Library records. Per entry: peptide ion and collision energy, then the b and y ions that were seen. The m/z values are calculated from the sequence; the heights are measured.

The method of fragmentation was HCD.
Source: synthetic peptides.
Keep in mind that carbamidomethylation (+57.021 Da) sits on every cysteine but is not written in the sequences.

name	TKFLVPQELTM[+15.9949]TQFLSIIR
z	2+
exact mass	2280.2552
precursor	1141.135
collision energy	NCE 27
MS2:
m/z 1692.899, Int. 100 <y14>
m/z 589.371, Int. 63 <b5>
m/z 846.953, Int. 21 <y14^2>
m/z 490.302, Int. 13 <b4>
m/z 488.319, Int. 12 <y4>
m/z 230.150, Int. 9 <b2>
m/z 377.218, Int. 8 <b3>
m/z 1225.661, Int. 6 <y10>
m/z 896.487, Int. 4 <y15^2>
m/z 1338.745, Int. 4 <y11>
m/z 1467.788, Int. 4 <y12>
m/z 1791.967, Int. 4 <y15>
m/z 175.119, Int. 3 <y1>
m/z 401.287, Int. 3 <y3>
m/z 686.424, Int. 3 <b6>
m/z 977.578, Int. 3 <y8>
m/z 1056.609, Int. 3 <b9>
m/z 1124.613, Int. 3 <y9>
m/z 1905.051, Int. 3 <y16>
m/z 748.472, Int. 1 <y6>
m/z 814.482, Int. 1 <b7>
m/z 876.530, Int. 1 <y7>
m/z 943.525, Int. 1 <b8>
$$$$

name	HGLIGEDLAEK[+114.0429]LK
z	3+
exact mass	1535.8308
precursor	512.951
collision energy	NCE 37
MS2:
m/z 722.347, Int. 100 <b7>
m/z 702.414, Int. 59 <y5>
m/z 421.256, Int. 36 <b4>
m/z 631.377, Int. 35 <y4>
m/z 308.172, Int. 31 <b3>
m/z 502.335, Int. 28 <y3>
m/z 478.277, Int. 21 <b5>
m/z 607.320, Int. 21 <b6>
m/z 195.088, Int. 20 <b2>
m/z 260.197, Int. 15 <y2>
m/z 147.113, Int. 13 <y1>
m/z 835.431, Int. 12 <b8>
m/z 815.499, Int. 6 <y6>
m/z 930.525, Int. 4 <y7>
m/z 906.468, Int. 3 <b9>
m/z 1035.510, Int. 2 <b10>
$$$$

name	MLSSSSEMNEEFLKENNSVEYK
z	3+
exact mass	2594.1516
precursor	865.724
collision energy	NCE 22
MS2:
m/z 1176.021, Int. 100 <y20^2>
m/z 245.132, Int. 29 <b2>
m/z 1132.505, Int. 20 <y19^2>
m/z 1088.989, Int. 19 <y18^2>
m/z 1045.473, Int. 18 <y17^2>
m/z 937.435, Int. 9 <y15^2>
m/z 1232.563, Int. 9 <y21^2>
m/z 332.164, Int. 7 <b3>
m/z 1001.957, Int. 7 <y16^2>
m/z 310.176, Int. 4 <y2>
m/z 871.915, Int. 4 <y14^2>
m/z 982.448, Int. 3 <y8>
m/z 439.219, Int. 2 <y3>
m/z 506.228, Int. 2 <b5>
m/z 853.405, Int. 2 <y7>
m/z 1110.543, Int. 2 <y9>
m/z 419.196, Int. 1 <b4>
m/z 555.775, Int. 1 <y9^2>
m/z 685.851, Int. 1 <y11^2>
m/z 750.372, Int. 1 <y12^2>
$$$$

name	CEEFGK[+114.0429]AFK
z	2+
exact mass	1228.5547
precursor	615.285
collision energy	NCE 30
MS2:
m/z 940.489, Int. 100 <y7>
m/z 811.446, Int. 77 <y6>
m/z 290.081, Int. 72 <b2>
m/z 664.378, Int. 66 <y5>
m/z 419.123, Int. 49 <b3>
m/z 365.218, Int. 27 <y3>
m/z 147.113, Int. 26 <y1>
m/z 294.181, Int. 26 <y2>
m/z 1069.531, Int. 18 <y8>
m/z 607.356, Int. 8 <y4>
m/z 936.388, Int. 8 <b7>
m/z 566.192, Int. 5 <b4>
m/z 1083.456, Int. 5 <b8>
$$$$

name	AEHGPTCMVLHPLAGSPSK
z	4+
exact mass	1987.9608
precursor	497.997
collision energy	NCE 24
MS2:
m/z 618.842, Int. 100 <y12^2>
m/z 553.322, Int. 69 <y11^2>
m/z 756.425, Int. 46 <y8>
m/z 503.788, Int. 33 <y10^2>
m/z 698.857, Int. 30 <y13^2>
m/z 378.716, Int. 23 <y8^2>
m/z 377.153, Int. 20 <b7^2>
m/z 753.298, Int. 19 <b7>
m/z 447.246, Int. 18 <y9^2>
m/z 593.268, Int. 15 <b6>
m/z 466.241, Int. 14 <y13^3>
m/z 546.288, Int. 10 <y6>
m/z 884.339, Int. 8 <b8>
m/z 442.673, Int. 7 <b8^2>
m/z 331.198, Int. 6 <y3>
m/z 412.897, Int. 6 <y12^3>
m/z 617.279, Int. 6 <b11^2>
m/z 147.113, Int. 5 <y1>
m/z 297.138, Int. 5 <b6^2>
m/z 475.251, Int. 5 <y5>
m/z 893.484, Int. 5 <y9>
m/z 395.167, Int. 4 <b4>
m/z 201.087, Int. 3 <b2>
m/z 338.146, Int. 3 <b3>
m/z 369.217, Int. 3 <y11^3>
m/z 492.207, Int. 3 <b9^2>
m/z 659.372, Int. 3 <y7>
m/z 749.381, Int. 3 <y14^2>
m/z 1096.491, Int. 3 <b10>
m/z 551.281, Int. 2 <y16^3>
m/z 596.968, Int. 2 <y17^3>
m/z 639.982, Int. 2 <y18^3>
m/z 786.377, Int. 2 <b15^2>
m/z 829.893, Int. 2 <b16^2>
m/z 1006.568, Int. 2 <y10>
m/z 418.230, Int. 1 <y4>
$$$$

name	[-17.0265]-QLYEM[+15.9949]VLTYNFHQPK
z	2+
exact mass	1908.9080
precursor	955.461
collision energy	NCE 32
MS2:
m/z 664.265, Int. 100 <b5>
m/z 517.229, Int. 88 <b4>
m/z 1034.505, Int. 79 <y8>
m/z 244.166, Int. 72 <y2>
m/z 1147.589, Int. 67 <y9>
m/z 388.187, Int. 53 <b3>
m/z 933.458, Int. 39 <y7>
m/z 763.333, Int. 27 <b6>
m/z 770.394, Int. 27 <y6>
m/z 1246.658, Int. 27 <y10>
m/z 509.283, Int. 22 <y4>
m/z 372.224, Int. 19 <y3>
m/z 656.352, Int. 18 <y5>
m/z 147.113, Int. 13 <y1>
m/z 876.417, Int. 8 <b7>
m/z 574.298, Int. 7 <y9^2>
m/z 697.350, Int. 6 <y11^2>
m/z 977.465, Int. 4 <b8>
m/z 1393.693, Int. 4 <y11>
m/z 517.756, Int. 3 <y8^2>
m/z 623.833, Int. 3 <y10^2>
m/z 761.872, Int. 3 <y12^2>
m/z 1685.799, Int. 3 <y13>
m/z 225.123, Int. 2 <b2>
$$$$

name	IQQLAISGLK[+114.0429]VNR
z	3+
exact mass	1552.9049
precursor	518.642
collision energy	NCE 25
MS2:
m/z 656.888, Int. 100 <y11^2>
m/z 242.150, Int. 90 <b2>
m/z 887.506, Int. 78 <y7>
m/z 630.368, Int. 46 <y4>
m/z 444.257, Int. 44 <y7^2>
m/z 388.230, Int. 40 <y3>
m/z 592.859, Int. 39 <y10^2>
m/z 800.474, Int. 39 <y6>
m/z 720.918, Int. 38 <y12^2>
m/z 554.330, Int. 33 <b5>
m/z 536.317, Int. 29 <y9^2>
m/z 370.208, Int. 23 <b3>
m/z 500.799, Int. 21 <y8^2>
m/z 1071.627, Int. 20 <y9>
m/z 289.162, Int. 19 <y2>
m/z 1000.590, Int. 19 <y8>
m/z 400.741, Int. 17 <y6^2>
m/z 315.688, Int. 13 <y4^2>
m/z 175.119, Int. 12 <y1>
m/z 667.414, Int. 12 <b6>
m/z 743.452, Int. 11 <y5>
m/z 372.230, Int. 10 <y5^2>
m/z 483.293, Int. 9 <b4>
m/z 811.467, Int. 9 <b8>
$$$$

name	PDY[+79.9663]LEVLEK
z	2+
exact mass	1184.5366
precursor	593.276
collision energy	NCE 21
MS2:
m/z 147.113, Int. 100 <y1>
m/z 1039.438, Int. 89 <b8>
m/z 698.243, Int. 81 <b5>
m/z 797.312, Int. 81 <b6>
m/z 973.464, Int. 67 <y7>
m/z 910.396, Int. 66 <b7>
m/z 389.239, Int. 63 <y3>
m/z 1088.491, Int. 59 <y8>
m/z 276.155, Int. 58 <y2>
m/z 488.308, Int. 50 <y4>
m/z 213.087, Int. 49 <b2>
m/z 569.201, Int. 42 <b4>
m/z 456.117, Int. 36 <b3>
m/z 617.350, Int. 17 <y5>
m/z 730.435, Int. 14 <y6>
$$$$

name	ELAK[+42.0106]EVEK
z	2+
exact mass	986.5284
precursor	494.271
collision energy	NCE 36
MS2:
m/z 745.409, Int. 100 <y6>
m/z 504.266, Int. 67 <y4>
m/z 674.372, Int. 64 <y5>
m/z 375.224, Int. 44 <y3>
m/z 147.113, Int. 42 <y1>
m/z 276.155, Int. 39 <y2>
m/z 373.208, Int. 13 <y6^2>
m/z 243.134, Int. 11 <b2>
m/z 337.690, Int. 11 <y5^2>
m/z 858.493, Int. 4 <y7>
m/z 484.277, Int. 3 <b4>
m/z 429.750, Int. 2 <y7^2>
$$$$

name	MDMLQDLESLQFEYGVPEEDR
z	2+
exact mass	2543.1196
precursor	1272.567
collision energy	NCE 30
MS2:
m/z 645.284, Int. 100 <y5>
m/z 801.374, Int. 22 <y7>
m/z 964.437, Int. 18 <y8>
m/z 378.115, Int. 15 <b3>
m/z 1240.548, Int. 15 <y10>
m/z 1093.480, Int. 12 <y9>
m/z 247.075, Int. 11 <b2>
m/z 1368.607, Int. 11 <y11>
m/z 175.119, Int. 9 <y1>
m/z 1568.723, Int. 9 <y13>
m/z 734.285, Int. 7 <b6>
m/z 290.146, Int. 6 <y2>
m/z 419.188, Int. 6 <y3>
m/z 1481.691, Int. 6 <y12>
m/z 744.352, Int. 5 <y6>
m/z 491.199, Int. 4 <b4>
m/z 619.258, Int. 4 <b5>
m/z 1063.443, Int. 4 <b9>
m/z 1697.765, Int. 4 <y14>
m/z 847.369, Int. 3 <b7>
m/z 976.411, Int. 3 <b8>
$$$$